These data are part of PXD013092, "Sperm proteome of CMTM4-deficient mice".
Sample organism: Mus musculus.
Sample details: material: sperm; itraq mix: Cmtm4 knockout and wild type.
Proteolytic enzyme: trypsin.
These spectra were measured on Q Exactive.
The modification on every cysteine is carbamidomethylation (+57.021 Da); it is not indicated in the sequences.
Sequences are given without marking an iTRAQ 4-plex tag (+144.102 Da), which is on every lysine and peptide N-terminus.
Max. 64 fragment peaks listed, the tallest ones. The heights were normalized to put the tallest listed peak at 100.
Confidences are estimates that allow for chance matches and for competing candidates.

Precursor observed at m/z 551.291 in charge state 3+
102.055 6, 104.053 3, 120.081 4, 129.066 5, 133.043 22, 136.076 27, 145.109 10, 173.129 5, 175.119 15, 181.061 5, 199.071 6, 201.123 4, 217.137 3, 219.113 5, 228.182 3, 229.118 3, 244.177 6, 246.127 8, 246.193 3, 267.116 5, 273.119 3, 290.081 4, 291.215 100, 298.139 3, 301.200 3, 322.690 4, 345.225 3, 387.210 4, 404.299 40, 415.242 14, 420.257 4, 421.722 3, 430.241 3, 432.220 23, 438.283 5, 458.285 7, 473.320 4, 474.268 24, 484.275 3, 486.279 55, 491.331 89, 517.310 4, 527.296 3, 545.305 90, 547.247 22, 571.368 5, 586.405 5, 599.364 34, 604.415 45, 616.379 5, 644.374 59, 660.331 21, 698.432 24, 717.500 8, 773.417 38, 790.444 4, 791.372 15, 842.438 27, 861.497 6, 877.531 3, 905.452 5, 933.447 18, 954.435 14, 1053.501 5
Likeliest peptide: GVNAIVYMIDAADR (confidence 0.98)
PTMs: only the fixed ones | Formula: C69[13C]3H118N19[15N]O22S | Theoretical neutral mass: 1650.8521 Da | Matched intensity: 30% | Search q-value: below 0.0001 | From protein: ADP-ribosylation factor-like protein 8B (Arl8b, Q9CQW2) | Residues: 88-101 | Residues the ladder does not order: G1-V2, A11-D13
Annotation: {"y1 +R": 175.119, "y4 +AAD": 432.220, "y5 +D": 547.247, "y6 +I": 660.331, "y7 +M": 791.372, "y8 +Y": 954.435, "y9 +V": 1053.501, "b2 +GV": 301.200, "b3 +N": 415.242, "b4 +A": 486.279, "b5 +I": 599.364, "b6 +V": 698.432, "b7 +Y": 861.497, "y2-NH3": 273.119, "a4": 458.285, "a5": 571.368, "immonium M": 104.053, "immonium Y": 136.076, "cleaved tag": 145.109}